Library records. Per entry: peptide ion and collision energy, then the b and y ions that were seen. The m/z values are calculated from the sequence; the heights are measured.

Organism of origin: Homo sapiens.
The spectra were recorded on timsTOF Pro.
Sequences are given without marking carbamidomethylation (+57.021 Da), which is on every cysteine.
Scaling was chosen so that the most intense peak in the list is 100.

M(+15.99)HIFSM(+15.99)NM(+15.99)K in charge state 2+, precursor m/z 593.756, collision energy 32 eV
[285.102,100] b2 / [398.186,36] b3 / [545.254,8] b4 / [555.227,58] y4 / [632.286,19] b5 / [642.259,8] y5 / [789.327,83] y6 / [893.364,8] b7 / [902.411,23] y7 / [1040.400,7] b8

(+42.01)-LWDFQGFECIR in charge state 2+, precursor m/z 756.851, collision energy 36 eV
[288.203,38] y2 / [342.181,76] b2 / [448.234,37] y3 / [457.208,100] b3 / [577.276,37] y4 / [604.277,34] b4 / [724.345,54] y5 / [732.335,24] b5 / [781.366,66] y6 / [789.357,28] b6
[909.425,59] y7 / [1056.493,43] y8 / [1171.520,31] y9

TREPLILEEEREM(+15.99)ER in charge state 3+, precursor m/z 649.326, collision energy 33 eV
[304.162,43] y2 / [355.713,54] b6(2+) / [368.674,50] y5(2+) / [387.199,47] b3 / [412.255,38] b7(2+) / [433.195,67] y6(2+) / [451.197,48] y3 / [476.777,35] b8(2+) / [497.717,52] y7(2+) / [562.238,41] y8(2+)
[580.240,57] y4 / [597.336,57] b5 / [618.780,76] y9(2+) / [683.870,66] b11(2+) / [710.420,32] b6 / [736.341,41] y5 / [748.391,100] b12(2+) / [780.390,85] y12(2+) / [823.504,32] b7 / [844.912,66] y13(2+)
[886.430,78] b14(2+) / [952.546,39] b8 / [1081.589,10] b9 / [1210.631,27] b10

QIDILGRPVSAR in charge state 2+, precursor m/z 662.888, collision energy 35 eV
[333.188,36] y3 / [357.177,57] b3 / [470.261,60] b4 / [529.309,100] y5 / [583.345,8] b5 / [685.410,42] y6 / [742.432,56] y7 / [796.468,34] b7 / [968.600,25] y9 / [1083.627,17] y10
[1150.658,18] b11

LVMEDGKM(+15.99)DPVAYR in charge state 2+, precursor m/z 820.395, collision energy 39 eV
[213.160,64] b2 / [409.219,59] y3 / [508.288,100] y4 / [588.270,73] b5 / [605.341,79] y5 / [720.367,31] y6 / [773.386,13] b7 / [995.498,65] y8

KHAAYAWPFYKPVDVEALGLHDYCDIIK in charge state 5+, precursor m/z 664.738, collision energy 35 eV
[286.153,46] b5(2+) / [337.198,49] b3 / [373.281,64] y3 / [414.711,91] b7(2+) / [488.308,73] y4 / [532.247,44] y8(2+) / [571.299,66] b5 / [588.790,33] y9(2+) / [617.300,30] y10(2+) / [618.303,58] b10(2+)
[642.336,100] b6 / [648.339,23] y5 / [673.842,53] y11(2+) / [682.351,9] b11(2+) / [709.361,56] y12(2+) / [730.877,62] b12(2+) / [773.882,88] y13(2+) / [811.402,22] y6 / [823.416,31] y14(2+) / [828.415,63] b7
[880.930,38] y15(2+) / [925.468,56] b8 / [926.429,17] y7 / [978.990,67] y17(2+) / [1043.038,46] y18(2+) / [1044.041,51] b18(2+) / [1063.488,53] y8 / [1072.536,39] b9 / [1124.570,40] y19(2+) / [1233.593,57] y10
[1235.600,26] b10

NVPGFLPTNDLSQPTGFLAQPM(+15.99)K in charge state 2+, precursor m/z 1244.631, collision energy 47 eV
[391.201,81] y3 / [515.261,92] b5 / [519.260,41] y4 / [590.297,20] y5 / [628.345,100] b6 / [850.449,17] y7 / [907.471,17] y8 / [1055.516,61] b10 / [1105.571,36] y10 / [1320.662,37] y12
[1433.746,63] y13

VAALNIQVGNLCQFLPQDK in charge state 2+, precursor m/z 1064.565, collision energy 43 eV
[242.150,12] b3 / [262.140,6] y2 / [355.234,12] b4 / [390.198,11] y3 / [469.277,23] b5 / [487.251,100] y4 / [582.361,43] b6 / [600.335,17] y5 / [710.420,29] b7 / [747.404,16] y6
[809.488,20] b8 / [866.509,5] b9 / [875.462,11] y7 / [980.552,9] b10 / [1035.493,15] y8 / [1093.636,11] b11 / [1148.577,17] y9 / [1262.620,13] y10 / [1319.641,26] y11 / [1381.726,13] b13
[1418.710,9] y12 / [1546.768,13] y13 / [1641.878,3] b15 / [1659.852,3] y14

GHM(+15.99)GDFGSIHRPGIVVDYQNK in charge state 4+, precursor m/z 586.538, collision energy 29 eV
[261.156,51] y2 / [383.690,42] y6(2+) / [389.214,35] y3 / [399.145,50] b4 / [514.171,60] b5 / [552.278,37] y4 / [661.240,39] b6 / [667.305,59] y5 / [683.309,49] b13(2+) / [713.383,100] y12(2+)
[718.261,28] b7 / [766.373,56] y6 / [769.926,57] y13(2+) / [813.442,38] y14(2+) / [841.952,38] y15(2+) / [896.433,57] b17(2+) / [918.377,25] b9 / [1055.436,23] b10 / [1211.537,44] b11